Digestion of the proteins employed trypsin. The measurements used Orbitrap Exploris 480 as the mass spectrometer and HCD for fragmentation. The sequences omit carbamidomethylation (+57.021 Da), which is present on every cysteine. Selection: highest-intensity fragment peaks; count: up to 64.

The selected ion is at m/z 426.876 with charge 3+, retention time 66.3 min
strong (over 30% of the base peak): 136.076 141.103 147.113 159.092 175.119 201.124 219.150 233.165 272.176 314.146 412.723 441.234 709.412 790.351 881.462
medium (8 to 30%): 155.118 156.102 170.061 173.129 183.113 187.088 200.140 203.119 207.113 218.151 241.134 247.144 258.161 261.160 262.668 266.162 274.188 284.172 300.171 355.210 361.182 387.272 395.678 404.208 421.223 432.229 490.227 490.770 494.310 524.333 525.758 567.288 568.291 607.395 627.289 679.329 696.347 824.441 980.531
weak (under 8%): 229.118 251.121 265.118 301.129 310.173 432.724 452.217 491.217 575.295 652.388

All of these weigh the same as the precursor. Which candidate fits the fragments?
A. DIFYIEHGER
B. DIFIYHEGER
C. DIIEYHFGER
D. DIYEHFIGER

Candidate B.

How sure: 0.99
Marked peaks: 136.076 immonium Y; 175.119 y1; 201.124 a2; 229.118 b2; 314.146 y5^2; 361.182 y3; 395.678 y6^2; 452.217 y7^2; 490.227 y4; 525.758 y8^2; 627.289 y5; 790.351 y6
Likely also present: LWVGNGEHIVR, charge 3, m/z 427.24; its peaks: 274.188 y2; 300.171 b2; 387.272 y3; 524.333 y4; 824.441 y7; 881.462 y8; 980.531 y9